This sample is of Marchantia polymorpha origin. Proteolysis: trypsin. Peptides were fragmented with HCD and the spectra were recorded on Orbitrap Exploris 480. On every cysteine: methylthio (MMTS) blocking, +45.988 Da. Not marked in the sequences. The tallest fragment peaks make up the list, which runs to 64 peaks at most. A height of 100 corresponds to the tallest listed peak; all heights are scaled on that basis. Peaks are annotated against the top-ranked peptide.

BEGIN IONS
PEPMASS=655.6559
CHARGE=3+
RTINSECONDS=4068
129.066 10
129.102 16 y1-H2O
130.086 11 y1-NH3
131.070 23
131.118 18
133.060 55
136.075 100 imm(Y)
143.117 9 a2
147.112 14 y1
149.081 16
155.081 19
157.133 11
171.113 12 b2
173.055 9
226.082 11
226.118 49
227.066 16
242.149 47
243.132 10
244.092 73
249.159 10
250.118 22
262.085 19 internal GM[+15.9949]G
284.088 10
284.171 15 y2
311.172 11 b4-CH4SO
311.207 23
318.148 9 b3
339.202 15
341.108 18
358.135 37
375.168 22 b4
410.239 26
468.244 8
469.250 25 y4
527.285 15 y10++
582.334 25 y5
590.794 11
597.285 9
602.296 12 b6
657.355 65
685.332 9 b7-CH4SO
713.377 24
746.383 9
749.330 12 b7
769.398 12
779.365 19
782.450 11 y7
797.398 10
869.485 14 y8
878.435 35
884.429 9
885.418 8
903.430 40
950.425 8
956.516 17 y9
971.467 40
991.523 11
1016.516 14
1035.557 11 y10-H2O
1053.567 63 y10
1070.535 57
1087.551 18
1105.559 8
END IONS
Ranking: {"LGM[+15.9949]GINM[+15.9949]YPSSSLLGQHK": 0.99}
PTMs: oxidation on M3 and oxidation on M7; Elemental formula: C84H137N23O27S2; Precursor mass error: -1.9 ppm; Matched intensity: 32%; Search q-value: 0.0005